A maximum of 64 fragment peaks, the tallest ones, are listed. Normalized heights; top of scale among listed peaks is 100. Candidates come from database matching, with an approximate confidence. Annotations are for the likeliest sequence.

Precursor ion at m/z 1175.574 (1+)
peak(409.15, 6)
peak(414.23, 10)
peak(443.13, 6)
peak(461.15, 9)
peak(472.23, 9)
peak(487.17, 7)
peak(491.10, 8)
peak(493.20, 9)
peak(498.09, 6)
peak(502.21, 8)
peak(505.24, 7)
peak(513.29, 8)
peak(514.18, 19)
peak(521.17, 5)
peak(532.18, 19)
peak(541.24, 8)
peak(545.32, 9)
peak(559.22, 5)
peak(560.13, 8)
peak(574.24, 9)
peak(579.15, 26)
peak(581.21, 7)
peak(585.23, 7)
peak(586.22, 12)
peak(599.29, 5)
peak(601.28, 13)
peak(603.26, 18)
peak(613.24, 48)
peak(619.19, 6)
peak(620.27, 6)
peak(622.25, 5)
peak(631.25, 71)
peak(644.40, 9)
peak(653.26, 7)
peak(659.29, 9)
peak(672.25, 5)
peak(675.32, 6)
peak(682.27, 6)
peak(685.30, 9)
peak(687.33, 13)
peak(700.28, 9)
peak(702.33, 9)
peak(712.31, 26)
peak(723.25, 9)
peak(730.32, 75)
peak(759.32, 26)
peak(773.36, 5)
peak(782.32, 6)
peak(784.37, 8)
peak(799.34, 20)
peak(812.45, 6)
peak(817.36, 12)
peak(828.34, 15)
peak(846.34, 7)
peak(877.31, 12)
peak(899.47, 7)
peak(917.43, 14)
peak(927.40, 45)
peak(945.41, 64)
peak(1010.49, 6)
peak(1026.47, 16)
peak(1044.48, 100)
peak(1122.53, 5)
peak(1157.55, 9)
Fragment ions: 545.32 y5+ | 644.40 y6+ +V | 461.15 b4+ | 532.18 b5+ +A | 631.25 b6+ +V | 730.32 b7+ +V | 817.36 b8+ +S | 945.41 b9+ +Q | 1044.48 b10+ +V | 812.45 y8-H2O+ | 899.47 y9-H2O+ | 514.18 b5-H2O+ | 613.24 b6-H2O+ | 712.31 b7-H2O+ | 799.34 b8-H2O+ | 927.40 b9-H2O+ | 1026.47 b10-H2O+ | 603.26 a6+ | 702.33 a7+ | 1157.55 precursor-H2O+ | 414.23 internal VVSQ
Match: EESDAVVSQVL
Reliability: confident
Alternatives: none
Modifications: none; Monoisotopic mass: 1174.5717 Da; Bonds covered: 7 of 10; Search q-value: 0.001; Source protein: Charged multivesicular body protein 2a (CHMP2A, O43633); Location: 158-168; Species: Homo sapiens; Neutral mass: 1174.567 Da

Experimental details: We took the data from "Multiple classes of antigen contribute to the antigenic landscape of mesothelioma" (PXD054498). Origin (species): Homo sapiens. Recorded for this sample: material: pleural effusion cells; clinical group: epithelioid malignant pleural mesothelioma; extract: HLA class I peptides (W6/32 immunoprecipitation). The peptides under study were measured in the absence of a protease digestion step. Note that the instrument was Bruker Daltonics timsTOF series.